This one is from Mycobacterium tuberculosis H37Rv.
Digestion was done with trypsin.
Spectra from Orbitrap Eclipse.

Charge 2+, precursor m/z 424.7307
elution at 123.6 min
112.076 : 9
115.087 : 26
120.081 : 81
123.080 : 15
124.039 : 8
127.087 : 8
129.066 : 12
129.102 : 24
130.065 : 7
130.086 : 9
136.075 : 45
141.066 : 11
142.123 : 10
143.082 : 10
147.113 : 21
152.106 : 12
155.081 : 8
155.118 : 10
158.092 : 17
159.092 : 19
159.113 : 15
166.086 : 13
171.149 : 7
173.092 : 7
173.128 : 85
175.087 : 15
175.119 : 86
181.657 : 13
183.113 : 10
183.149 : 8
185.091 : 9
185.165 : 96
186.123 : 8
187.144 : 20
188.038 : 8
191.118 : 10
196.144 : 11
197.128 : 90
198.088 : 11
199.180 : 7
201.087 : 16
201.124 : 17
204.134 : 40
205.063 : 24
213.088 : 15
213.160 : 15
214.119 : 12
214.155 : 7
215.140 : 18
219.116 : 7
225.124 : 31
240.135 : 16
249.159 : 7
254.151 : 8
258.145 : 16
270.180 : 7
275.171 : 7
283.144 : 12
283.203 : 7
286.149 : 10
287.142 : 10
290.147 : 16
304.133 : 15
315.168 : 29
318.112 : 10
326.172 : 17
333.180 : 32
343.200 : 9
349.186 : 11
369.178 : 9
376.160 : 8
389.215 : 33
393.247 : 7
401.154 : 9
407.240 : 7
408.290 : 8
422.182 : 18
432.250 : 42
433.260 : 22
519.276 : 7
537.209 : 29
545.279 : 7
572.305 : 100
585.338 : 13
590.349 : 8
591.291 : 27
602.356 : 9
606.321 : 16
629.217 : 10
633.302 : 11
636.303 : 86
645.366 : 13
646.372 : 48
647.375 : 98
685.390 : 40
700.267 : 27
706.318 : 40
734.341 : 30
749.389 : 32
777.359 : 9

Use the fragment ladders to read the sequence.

A precursor at m/z 424.7307 with charge 2+ means a neutral mass of 847.447 Da.

y ladder, read from the C-terminal end, beginning with water plus a proton (19.018):
y1 147.113: +128.095 = K
y2 204.134: +57.021 = G
y3 333.180: +129.046 = E
y4 432.250: +99.070 = V
y6 636.303: +204.053 = possibly G + M(+15.99)
y7 749.389: +113.086 = L/I
Taking the last y ion from MH+ leaves 99.07 = V

For the b series, read from the N-terminus and start from a proton (1.007):
b2 213.160: +212.153 = possibly L/I + V
b3 270.180: +57.020 = G

Joining the ladders at b 270.180 and y 432.250: 147.03 = M(+15.99)

This spectrum was matched to VLGM[Oxidation]VEGK, which has a computed mass of 847.447 Da. Caveat: nothing in these steps tells L from I.

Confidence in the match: 0.99
Annotation: 147.113 (y1), 204.134 (y2), 333.180 (y3), 432.250 (y4), 290.147 (y5^2), 636.303 (y6), 749.389 (y7), 213.160 (b2), 270.180 (b3), 129.102 (y1-H2O), 130.086 (y1-NH3), 186.123 (y2-H2O), 315.168 (y3-H2O), 258.145 (y5-CH4SO^2), 572.305 (y6-CH4SO), 685.390 (y7-CH4SO), 185.165 (a2)